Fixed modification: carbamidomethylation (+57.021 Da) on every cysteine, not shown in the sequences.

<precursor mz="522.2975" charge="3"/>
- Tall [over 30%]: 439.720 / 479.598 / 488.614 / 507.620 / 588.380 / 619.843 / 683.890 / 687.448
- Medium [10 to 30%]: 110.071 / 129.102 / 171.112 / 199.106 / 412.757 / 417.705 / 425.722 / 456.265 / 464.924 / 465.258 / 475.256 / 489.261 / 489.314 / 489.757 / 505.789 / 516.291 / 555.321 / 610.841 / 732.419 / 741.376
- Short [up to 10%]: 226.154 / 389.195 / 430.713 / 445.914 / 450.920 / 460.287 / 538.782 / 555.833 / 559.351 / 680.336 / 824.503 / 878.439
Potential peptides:
* TPKEVGEHVVSVRK, probability 0.99
Elemental formula: C68H117N21O21; Mass error: -1.7 ppm; Matched intensity: 71%; Bond coverage: 8 of 13; Source protein: Filamin-C (FLNC, Q14315); Organism: Homo sapiens; Precursor neutral mass: 1563.871 Da; Stretches of unproven order: E4-V5, G6-E7, S11-K14
Identified fragments:
  489.314 y4
  588.380 y5
  687.448 y6
  824.503 y7
  412.757 y7^2
  505.789 y9^2
  619.843 y11^2
  683.890 y12^2
  456.265 y12^3
  732.419 y13^2
  488.614 y13^3
  199.106 b2
  741.376 b7
  878.439 b8
  439.720 b8^2
  538.782 b10^2
  129.102 y1-H2O
  610.841 y11-H2O^2
  430.713 b8-H2O^2
  171.112 a2
  516.291 p-H2O^3
  226.154 PK internal
  110.071 immonium H

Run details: The sample is from Homo sapiens. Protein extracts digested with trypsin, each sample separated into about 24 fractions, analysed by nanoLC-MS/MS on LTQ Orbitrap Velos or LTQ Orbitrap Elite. The method of fragmentation was HCD.